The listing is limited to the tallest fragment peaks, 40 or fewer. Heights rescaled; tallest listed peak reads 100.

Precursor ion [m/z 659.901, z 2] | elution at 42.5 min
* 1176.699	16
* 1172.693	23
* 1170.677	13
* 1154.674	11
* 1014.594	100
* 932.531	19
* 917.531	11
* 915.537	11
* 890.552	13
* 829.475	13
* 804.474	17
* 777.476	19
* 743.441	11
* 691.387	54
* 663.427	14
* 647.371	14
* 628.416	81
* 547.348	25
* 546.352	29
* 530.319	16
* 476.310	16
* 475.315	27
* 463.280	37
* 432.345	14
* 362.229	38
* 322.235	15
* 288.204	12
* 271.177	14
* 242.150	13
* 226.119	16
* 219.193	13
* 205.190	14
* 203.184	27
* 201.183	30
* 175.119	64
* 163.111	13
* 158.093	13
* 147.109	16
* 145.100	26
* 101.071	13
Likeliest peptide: [iTRAQ8plex]-GTLDLQVIR - 99%
Formula: C51[13C]7H103N16[15N]O17
Theoretical neutral mass: 1317.7923 Da
Matched intensity: 52%
Precursor neutral mass: 1317.787 Da
Marked peaks:
* 1176.699	16 [unassigned]
* 1172.693	23 [unassigned]
* 1170.677	13 [unassigned]
* 1154.674	11 [unassigned]
* 1014.594	100 [b7-NH3]
* 932.531	19 [b6]
* 917.531	11 [unassigned]
* 915.537	11 [unassigned]
* 890.552	13 [unassigned]
* 829.475	13 [unassigned]
* 804.474	17 [b5]
* 777.476	19 [unassigned]
* 743.441	11 [y6]
* 691.387	54 [b4]
* 663.427	14 [unassigned]
* 647.371	14 [unassigned]
* 628.416	81 [y5]
* 547.348	25 [unassigned]
* 546.352	29 [unassigned]
* 530.319	16 [unassigned]
* 476.310	16 [unassigned]
* 475.315	27 [unassigned]
* 463.280	37 [b2]
* 432.345	14 [unassigned]
* 362.229	38 [b1]
* 322.235	15 [unassigned]
* 288.204	12 [y2]
* 271.177	14 [y2-NH3]
* 242.150	13 [int LQ]
* 226.119	16 [unassigned]
* 219.193	13 [unassigned]
* 205.190	14 [unassigned]
* 203.184	27 [unassigned]
* 201.183	30 [unassigned]
* 175.119	64 [y1]
* 163.111	13 [unassigned]
* 158.093	13 [y1-NH3]
* 147.109	16 [unassigned]
* 145.100	26 [unassigned]
* 101.071	13 [imm(Q)]

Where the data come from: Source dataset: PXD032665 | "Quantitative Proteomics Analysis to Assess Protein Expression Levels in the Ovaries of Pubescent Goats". The specimen is from Capra hircus. Experimental condition: strain: Anhui white goat; material: ovary; itraq mix: prepubertal and pubertal ovaries. Protease used: trypsin. Instrument used: Q Exactive HF.